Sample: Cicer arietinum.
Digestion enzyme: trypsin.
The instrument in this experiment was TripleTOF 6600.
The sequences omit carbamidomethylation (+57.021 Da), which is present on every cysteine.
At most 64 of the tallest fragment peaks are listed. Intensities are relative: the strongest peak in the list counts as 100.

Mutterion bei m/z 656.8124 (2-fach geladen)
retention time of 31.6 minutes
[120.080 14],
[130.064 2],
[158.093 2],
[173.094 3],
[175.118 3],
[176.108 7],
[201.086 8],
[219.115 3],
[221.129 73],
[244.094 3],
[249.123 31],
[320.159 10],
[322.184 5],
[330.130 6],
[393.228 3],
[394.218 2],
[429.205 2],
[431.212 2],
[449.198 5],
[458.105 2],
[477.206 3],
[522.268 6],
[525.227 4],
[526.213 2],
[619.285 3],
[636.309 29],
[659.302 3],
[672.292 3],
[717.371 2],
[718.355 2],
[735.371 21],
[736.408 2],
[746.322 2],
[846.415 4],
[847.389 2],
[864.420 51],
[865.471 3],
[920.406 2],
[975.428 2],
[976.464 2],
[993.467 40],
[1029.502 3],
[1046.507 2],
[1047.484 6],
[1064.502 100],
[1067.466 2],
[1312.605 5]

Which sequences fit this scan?
TFAEEVNEAFR
Assignment confidence: 0.99

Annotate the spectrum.
120.08	immonium F
158.09	y1-17
175.12	y1
201.09	internal-AE
221.13	a2
244.09	internal-NE
249.12	b2
320.16	b3
322.18	y2
330.13	internal-AEE
393.23	y3
449.20	b4
522.27	y4
619.29	y5-17
636.31	y5
659.30	b6-18
717.37	y6-18
718.36	y6-17
735.37	y6
846.42	y7-18
847.39	y7-17
864.42	y7
920.41	b8
993.47	y8
1046.51	y9-18
1047.48	y9-17
1064.50	y9

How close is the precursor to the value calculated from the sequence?
Theory gives m/z 656.8120; the error is then +0.5 ppm.

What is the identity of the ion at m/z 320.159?
m/z 320.159 represents b3, namely the first 3 residues (TFA), charge 1+.